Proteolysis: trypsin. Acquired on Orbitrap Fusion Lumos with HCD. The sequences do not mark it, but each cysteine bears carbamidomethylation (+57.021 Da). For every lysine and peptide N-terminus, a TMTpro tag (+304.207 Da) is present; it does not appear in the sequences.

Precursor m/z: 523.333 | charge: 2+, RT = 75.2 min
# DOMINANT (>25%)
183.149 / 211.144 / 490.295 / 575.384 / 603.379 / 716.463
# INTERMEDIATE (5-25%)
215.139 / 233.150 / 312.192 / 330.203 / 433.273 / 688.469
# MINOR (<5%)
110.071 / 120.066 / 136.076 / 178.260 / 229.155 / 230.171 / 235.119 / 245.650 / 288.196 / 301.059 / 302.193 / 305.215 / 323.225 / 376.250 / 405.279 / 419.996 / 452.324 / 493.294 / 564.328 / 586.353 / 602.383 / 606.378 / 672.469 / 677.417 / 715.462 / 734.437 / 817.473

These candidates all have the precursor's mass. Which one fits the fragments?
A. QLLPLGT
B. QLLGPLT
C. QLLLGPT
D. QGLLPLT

D, i.e. QGLLPLT. The number of matched b and y ions is 2 for A, 5 for B, 2 for C and 7 for D.

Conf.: confident, 99%
Peak annotations: y1 120.066; internal LP-CO 183.149; internal LP 211.144; y2-H2O 215.139; y2 233.150; whole tag 305.215; y3-H2O 312.192; y3 330.203; a1 405.279; b1 433.273; b2 490.295; a3 575.384; b3-NH3 586.353; b3 603.379; a4 688.469; b4 716.463